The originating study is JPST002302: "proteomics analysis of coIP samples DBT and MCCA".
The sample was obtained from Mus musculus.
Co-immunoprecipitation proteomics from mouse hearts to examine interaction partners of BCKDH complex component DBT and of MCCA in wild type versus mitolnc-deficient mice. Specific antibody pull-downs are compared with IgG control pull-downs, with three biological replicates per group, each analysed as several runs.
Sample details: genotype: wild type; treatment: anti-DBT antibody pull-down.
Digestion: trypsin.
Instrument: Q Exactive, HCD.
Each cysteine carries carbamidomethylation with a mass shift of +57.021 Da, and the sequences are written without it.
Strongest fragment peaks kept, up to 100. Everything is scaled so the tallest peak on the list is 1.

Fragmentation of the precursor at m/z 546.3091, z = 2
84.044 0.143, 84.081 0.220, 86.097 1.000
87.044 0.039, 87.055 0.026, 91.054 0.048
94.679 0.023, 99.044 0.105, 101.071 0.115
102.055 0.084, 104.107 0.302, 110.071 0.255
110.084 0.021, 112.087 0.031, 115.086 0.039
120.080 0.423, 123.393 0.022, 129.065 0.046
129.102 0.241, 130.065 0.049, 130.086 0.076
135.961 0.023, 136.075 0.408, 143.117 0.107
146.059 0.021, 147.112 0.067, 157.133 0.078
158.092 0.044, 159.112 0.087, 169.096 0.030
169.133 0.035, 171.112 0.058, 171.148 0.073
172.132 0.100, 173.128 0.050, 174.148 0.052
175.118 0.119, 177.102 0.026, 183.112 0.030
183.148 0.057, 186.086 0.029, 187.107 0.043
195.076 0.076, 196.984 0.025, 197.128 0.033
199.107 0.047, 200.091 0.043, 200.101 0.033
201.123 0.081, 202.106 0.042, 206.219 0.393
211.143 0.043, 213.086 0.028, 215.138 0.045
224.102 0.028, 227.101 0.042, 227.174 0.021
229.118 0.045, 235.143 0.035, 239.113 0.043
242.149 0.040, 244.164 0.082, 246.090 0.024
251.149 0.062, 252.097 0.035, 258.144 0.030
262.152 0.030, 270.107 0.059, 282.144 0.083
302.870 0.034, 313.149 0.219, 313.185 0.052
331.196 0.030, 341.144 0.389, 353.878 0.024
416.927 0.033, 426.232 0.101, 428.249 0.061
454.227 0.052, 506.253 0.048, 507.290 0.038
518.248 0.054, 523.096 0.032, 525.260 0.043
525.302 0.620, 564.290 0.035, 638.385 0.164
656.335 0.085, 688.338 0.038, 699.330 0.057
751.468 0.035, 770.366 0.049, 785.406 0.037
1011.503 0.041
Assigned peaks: 147.112 [y1], 244.164 [y2], 331.196 [y3], 428.249 [y4], 525.302 [y5], 638.385 [y6], 751.468 [y7], 213.086 [b2], 270.107 [b3], 341.144 [b4], 454.227 [b5], 129.102 [y1-H2O], 130.086 [y1-NH3], 313.185 [y3-H2O], 507.290 [y5-H2O], 195.076 [b2-H2O], 252.097 [b3-H2O], 84.044 [a1], 313.149 [a4], 426.232 [a5], 242.149 [internal GAI], 282.144 [internal PPS], 84.081 [imm. K-NH3], 86.097 [imm. L/I], 101.071 [imm. Q]
Putative peptide: (-17.03)-QTGAILPPSPK [0.99]
Elemental formula: C50H82N12O15 | Matched intensity: 46% | Bonds covered: 9 of 10 | Protein: Lipoamide acyltransferase component of branched-chain alpha-keto acid dehydrogenase complex, mitochondrial (Dbt, P53395) | Location: 212-222 | Organism: Mus musculus | Neutral mass: 1090.604 Da | Residues the ladder does not order: Q1-T2